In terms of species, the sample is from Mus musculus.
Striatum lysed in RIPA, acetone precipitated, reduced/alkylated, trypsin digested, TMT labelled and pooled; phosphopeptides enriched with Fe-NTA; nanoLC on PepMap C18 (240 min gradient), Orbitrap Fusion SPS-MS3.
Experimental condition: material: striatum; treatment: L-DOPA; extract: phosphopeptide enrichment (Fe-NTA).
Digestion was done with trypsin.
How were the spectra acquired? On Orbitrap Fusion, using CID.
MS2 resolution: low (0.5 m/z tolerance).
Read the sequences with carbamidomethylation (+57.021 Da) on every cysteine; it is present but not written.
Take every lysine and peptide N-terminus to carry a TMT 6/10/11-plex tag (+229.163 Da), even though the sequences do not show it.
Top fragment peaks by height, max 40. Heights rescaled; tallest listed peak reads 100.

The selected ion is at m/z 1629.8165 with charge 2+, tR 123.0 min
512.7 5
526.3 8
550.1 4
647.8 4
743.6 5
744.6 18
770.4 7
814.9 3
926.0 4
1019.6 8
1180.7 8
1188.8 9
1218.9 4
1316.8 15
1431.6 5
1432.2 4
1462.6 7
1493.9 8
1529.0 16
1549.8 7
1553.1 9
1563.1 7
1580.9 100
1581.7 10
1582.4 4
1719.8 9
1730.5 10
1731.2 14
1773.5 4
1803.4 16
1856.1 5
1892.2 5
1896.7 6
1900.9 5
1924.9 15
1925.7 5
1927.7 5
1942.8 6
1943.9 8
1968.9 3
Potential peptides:
* AAAT[+79.9663]PEPAVAQPDSTALEGATGQAPPSSK 90%
Mods: phosphorylation on T4
Elemental formula: C131[13C]8H227N34[15N]2O51P
Calculated mass: 3257.6223 Da
Precursor mass error: -1.2 ppm
Explained intensity: 56%
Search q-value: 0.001
Protein: CaM kinase-like vesicle-associated protein (Camkv, Q3UHL1)
Neutral mass: 3257.618 Da
What each peak is:
mz,ion
526.3,b4-H3PO4
647.8,y4
744.6,y5
1019.6,b9-H3PO4
1188.8,b10
1218.9,b11-H3PO4
1316.8,b11
1529.0,b13
1580.9,prec-H3PO4++
1731.2,y16
1900.9,b17
1924.9,y18-H2O
1925.7,y18-H2O iso1